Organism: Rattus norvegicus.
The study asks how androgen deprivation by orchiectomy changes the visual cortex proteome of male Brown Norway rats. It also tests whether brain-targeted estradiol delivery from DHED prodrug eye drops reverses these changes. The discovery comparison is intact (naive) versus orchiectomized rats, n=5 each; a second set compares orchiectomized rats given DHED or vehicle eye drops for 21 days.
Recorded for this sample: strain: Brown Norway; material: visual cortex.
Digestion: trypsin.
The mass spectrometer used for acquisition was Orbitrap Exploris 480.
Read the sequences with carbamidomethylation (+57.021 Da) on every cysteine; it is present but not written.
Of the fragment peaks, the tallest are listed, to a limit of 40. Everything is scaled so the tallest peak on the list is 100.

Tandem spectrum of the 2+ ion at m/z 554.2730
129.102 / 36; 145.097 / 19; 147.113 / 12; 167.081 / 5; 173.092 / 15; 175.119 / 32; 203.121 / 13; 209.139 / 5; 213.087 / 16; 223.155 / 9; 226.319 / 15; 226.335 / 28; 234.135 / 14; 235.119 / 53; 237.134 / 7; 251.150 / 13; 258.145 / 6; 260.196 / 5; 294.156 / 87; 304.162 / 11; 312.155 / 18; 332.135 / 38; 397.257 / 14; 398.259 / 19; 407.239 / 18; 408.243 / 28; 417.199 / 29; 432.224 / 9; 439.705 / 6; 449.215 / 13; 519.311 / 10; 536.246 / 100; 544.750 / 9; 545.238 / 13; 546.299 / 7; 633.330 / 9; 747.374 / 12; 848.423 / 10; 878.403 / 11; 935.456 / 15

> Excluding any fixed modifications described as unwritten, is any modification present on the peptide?
No modifications to list.

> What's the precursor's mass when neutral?
1106.531 Da, which is the difference m/z − 1.00728 multiplied by 2.

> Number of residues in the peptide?
11 amino acid residues.

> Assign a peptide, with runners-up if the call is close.
TASTNSTAQAR (0.99)

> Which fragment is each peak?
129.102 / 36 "n/a"; 145.097 / 19 "a(2)"; 147.113 / 12 "n/a"; 167.081 / 5 "n/a"; 173.092 / 15 "b(2)"; 175.119 / 32 "y(1)"; 203.121 / 13 "n/a"; 209.139 / 5 "n/a"; 213.087 / 16 "n/a"; 223.155 / 9 "n/a"; 226.319 / 15 "n/a"; 226.335 / 28 "n/a"; 234.135 / 14 "n/a"; 235.119 / 53 "n/a"; 237.134 / 7 "n/a"; 251.150 / 13 "n/a"; 258.145 / 6 "n/a"; 260.196 / 5 "n/a"; 294.156 / 87 "n/a"; 304.162 / 11 "n/a"; 312.155 / 18 "n/a"; 332.135 / 38 "n/a"; 397.257 / 14 "n/a"; 398.259 / 19 "n/a"; 407.239 / 18 "n/a"; 408.243 / 28 "n/a"; 417.199 / 29 "n/a"; 432.224 / 9 "n/a"; 439.705 / 6 "n/a"; 449.215 / 13 "n/a"; 519.311 / 10 "n/a"; 536.246 / 100 "n/a"; 544.750 / 9 "n/a"; 545.238 / 13 "n/a"; 546.299 / 7 "y(5)"; 633.330 / 9 "y(6)"; 747.374 / 12 "y(7)"; 848.423 / 10 "y(8)"; 878.403 / 11 "n/a"; 935.456 / 15 "y(9)"

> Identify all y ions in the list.
y1, y5, y6, y7, y8 and y9.

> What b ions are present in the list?
b2.

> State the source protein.
Guanine nucleotide-binding protein subunit gamma (Gng12, A0A8I6GAY3), residues 129 to 139.

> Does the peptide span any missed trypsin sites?
The peptide contains none.